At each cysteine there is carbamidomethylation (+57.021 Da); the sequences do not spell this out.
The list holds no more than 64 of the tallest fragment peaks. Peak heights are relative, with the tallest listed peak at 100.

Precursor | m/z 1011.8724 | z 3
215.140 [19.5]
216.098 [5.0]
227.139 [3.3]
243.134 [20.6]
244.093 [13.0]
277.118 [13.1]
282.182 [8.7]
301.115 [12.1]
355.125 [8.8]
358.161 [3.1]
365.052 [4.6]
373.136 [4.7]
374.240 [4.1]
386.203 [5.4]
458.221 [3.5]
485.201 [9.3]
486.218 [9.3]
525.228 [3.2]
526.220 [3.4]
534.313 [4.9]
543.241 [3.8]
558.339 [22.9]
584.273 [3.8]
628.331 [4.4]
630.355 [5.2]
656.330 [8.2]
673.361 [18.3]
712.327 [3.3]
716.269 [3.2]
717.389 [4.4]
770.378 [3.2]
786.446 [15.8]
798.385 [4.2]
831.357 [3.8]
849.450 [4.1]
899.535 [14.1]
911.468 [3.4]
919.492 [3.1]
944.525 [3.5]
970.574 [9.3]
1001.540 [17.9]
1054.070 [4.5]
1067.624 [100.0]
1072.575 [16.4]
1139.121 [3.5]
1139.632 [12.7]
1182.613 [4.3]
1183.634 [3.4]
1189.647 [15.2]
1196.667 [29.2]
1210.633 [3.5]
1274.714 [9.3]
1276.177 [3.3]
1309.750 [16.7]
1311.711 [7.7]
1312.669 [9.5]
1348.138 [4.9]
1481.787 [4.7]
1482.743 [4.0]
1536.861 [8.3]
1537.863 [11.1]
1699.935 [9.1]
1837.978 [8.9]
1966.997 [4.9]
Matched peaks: 558.339 -> y5, 673.361 -> y6, 786.446 -> y7, 899.535 -> y8, 970.574 -> y9, 1067.624 -> y10, 534.313 -> y10++, 1196.667 -> y11, 1309.750 -> y12, 1536.861 -> y14, 1699.935 -> y15, 1054.070 -> y19++, 1139.121 -> y21++, 1189.647 -> y22++, 1274.714 -> y24++, 243.134 -> b2, 358.161 -> b3, 486.218 -> b4, 543.241 -> b5, 656.330 -> b6, 1837.978 -> b17, 919.492 -> b17++, 1966.997 -> b18, 525.228 -> b5-H2O, 526.220 -> b5-NH3, 215.140 -> a2, 628.331 -> a6, 216.098 -> internal-DQ-CO, 244.093 -> internal-DQ, 282.182 -> internal-PAL, 301.115 -> internal-DQG, 355.125 -> internal-EDQ-H2O, 373.136 -> internal-EDQ, 1537.863 -> y14 iso1
Call: LEDQGITGLGNVHYNLLEPALIDAAIQR - 0.99
Formula: C134H217N37O43 | Theoretical neutral mass: 3032.5931 Da | Precursor error: +0.7 ppm | Matched intensity: 71% | Cleavages seen: 17 of 27 | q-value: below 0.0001 | Protein's organism: Paracoccus denitrificans | Precursor neutral mass: 3032.595 Da

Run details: Sample species: Paracoccus denitrificans PD1222. The study asks how marine Proteobacteria assimilate glyoxylate derived from glycolate, and proposes the β-hydroxyaspartate cycle. The proteome of Paracoccus denitrificans grown on glycolate was compared with growth on succinate, with four replicate cultures per carbon source. Enzyme used for proteolysis: trypsin. The instrument in this experiment was Q Exactive.